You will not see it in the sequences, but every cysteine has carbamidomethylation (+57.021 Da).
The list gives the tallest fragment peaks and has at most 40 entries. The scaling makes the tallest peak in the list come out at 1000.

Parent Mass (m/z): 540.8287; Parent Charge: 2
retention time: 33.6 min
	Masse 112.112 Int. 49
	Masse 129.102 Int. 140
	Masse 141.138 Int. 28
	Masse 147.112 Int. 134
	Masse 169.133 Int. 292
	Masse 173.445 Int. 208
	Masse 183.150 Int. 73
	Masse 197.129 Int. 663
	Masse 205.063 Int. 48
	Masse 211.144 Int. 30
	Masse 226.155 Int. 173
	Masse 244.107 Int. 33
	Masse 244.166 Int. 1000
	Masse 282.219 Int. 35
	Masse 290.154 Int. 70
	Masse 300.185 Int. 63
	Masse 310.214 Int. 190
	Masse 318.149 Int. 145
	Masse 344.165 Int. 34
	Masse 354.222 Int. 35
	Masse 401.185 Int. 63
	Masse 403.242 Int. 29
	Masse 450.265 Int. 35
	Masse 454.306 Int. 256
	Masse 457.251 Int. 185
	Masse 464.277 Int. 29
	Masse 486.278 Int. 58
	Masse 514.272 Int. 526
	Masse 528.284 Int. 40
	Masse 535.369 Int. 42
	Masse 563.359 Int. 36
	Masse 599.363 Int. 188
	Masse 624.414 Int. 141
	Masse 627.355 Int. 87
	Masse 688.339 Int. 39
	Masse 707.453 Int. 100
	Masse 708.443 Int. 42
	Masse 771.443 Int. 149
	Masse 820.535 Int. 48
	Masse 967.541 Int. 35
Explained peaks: 147.112 y1 +K | 244.166 y2 +P | 454.306 y4 +PI | 624.414 y6 +GI | 771.443 y7 +M[Oxidation] | 197.129 b2 +[Delta:H(2)C(2)]-IG | 310.214 b3 +I | 457.251 b4 +M[Oxidation] | 514.272 b5 +G | 627.355 b6 +I | 129.102 y1-H2O | 226.155 y2-H2O | 820.535 y8-CH4SO | 563.359 b6-CH4SO | 112.112 a1 | 169.133 a2 | 282.219 a3 | 486.278 a5 | 599.363 a6 | 183.150 internal IP-CO | 205.063 internal M[Oxidation]G | 211.144 internal IP | 318.149 internal GIM[Oxidation]
Top hit: [Delta:H(2)C(2)]-IGIM[Oxidation]GIPIPK (0.90)
PTMs: an acetaldehyde adduct on the N-terminus and oxidation on M4
Monoisotopic mass: 1079.6413 Da
Backbone bonds with an ion: 7 of 9
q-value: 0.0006
Protein: Acyl-CoA dehydrogenase, C-terminal domain protein (bcd2, D5RDU9)
Protein positions: 48-57
Measured neutral mass: 1079.643 Da

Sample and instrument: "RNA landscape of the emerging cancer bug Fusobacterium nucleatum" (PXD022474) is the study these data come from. The sample material stems from Fusobacterium nucleatum subsp. nucleatum ATCC 23726. Experimental condition: strain: ATCC 23726. Enzyme: trypsin. Note that the data were acquired on Orbitrap Fusion with HCD fragmentation.